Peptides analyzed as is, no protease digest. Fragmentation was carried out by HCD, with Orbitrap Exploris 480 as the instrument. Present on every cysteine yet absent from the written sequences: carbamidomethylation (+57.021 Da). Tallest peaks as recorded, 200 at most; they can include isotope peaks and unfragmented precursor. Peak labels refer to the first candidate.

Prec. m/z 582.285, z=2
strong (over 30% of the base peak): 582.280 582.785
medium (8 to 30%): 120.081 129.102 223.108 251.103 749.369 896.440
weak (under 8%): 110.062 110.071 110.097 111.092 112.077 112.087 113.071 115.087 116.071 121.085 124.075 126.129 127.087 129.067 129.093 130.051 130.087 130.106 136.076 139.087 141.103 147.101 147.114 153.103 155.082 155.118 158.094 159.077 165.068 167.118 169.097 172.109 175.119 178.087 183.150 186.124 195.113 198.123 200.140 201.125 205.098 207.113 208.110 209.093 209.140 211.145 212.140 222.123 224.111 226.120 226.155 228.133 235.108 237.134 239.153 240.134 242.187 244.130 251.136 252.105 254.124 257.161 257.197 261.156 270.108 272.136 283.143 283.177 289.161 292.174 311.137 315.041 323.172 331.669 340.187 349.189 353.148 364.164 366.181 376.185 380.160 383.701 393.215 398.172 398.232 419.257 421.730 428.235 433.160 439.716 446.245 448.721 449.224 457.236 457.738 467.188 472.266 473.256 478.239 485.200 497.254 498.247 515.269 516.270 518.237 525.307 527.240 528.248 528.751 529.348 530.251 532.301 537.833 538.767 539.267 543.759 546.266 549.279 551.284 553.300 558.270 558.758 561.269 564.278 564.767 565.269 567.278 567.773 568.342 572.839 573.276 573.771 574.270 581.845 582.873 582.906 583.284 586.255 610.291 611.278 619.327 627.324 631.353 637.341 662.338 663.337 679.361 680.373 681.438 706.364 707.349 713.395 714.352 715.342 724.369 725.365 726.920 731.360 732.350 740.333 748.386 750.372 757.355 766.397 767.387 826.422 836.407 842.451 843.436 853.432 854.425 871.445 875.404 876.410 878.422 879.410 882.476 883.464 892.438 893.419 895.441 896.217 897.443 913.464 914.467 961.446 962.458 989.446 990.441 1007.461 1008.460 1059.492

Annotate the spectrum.
y1 +R = 175.119 | y2 +N = 289.161 | y4 +SR = 532.301 | y5 +F = 679.361 | y5 2+ = 340.187 | y6 +S = 766.397 | y6 2+ = 383.701 | y7 +F = 913.464 | y7 2+ = 457.236 | y8 2+ +Y = 538.767 | b2 +SY = 251.103 | b3 +F = 398.172 | b4 +S = 485.200 | b7 +FSR = 875.404 | b8 +N = 989.446 | y1-NH3 = 158.094 | y2-NH3 = 272.136 | y3-NH3 = 428.235 | y4-NH3 = 515.269 | y5-NH3 = 662.338 | y5-NH3 2+ = 331.669 | y6-H2O = 748.386 | y6-NH3 = 749.369 | y7-NH3 = 896.440 | y7-NH3 2+ = 448.721 | y8-NH3 = 1059.492 | y8-NH3 2+ = 530.251 | b3-H2O = 380.160 | b4-H2O = 467.188 | a2 = 223.108 | precursor-H2O 2+ = 573.276 | precursor 2+ = 582.280 | internal FS-CO = 207.113 | internal FS = 235.108 | internal YF-CO = 283.143 | internal YF = 311.137 | internal SFSR = 478.239 | immonium R-NH3 = 112.087 | immonium F = 120.081 | immonium Y = 136.076 | immonium F M+1 = 121.085 | a2 M+1 = 224.111 | b2 M+1 = 252.105 | y7-NH3 2+ M+1 = 449.224 | y7 2+ M+1 = 457.738 | y4-NH3 M+1 = 516.270 | y8 2+ M+1 = 539.267 | precursor 2+ M+1 = 582.785 | precursor 2+ M+2 = 583.284 | y5-NH3 M+1 = 663.337 | y6-NH3 M+1 = 750.372 | b7 M+1 = 876.410 | y7-NH3 M+1 = 897.443 | y7 M+1 = 914.467 | b8 M+1 = 990.441

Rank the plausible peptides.
SYFSFSRNR - 0.99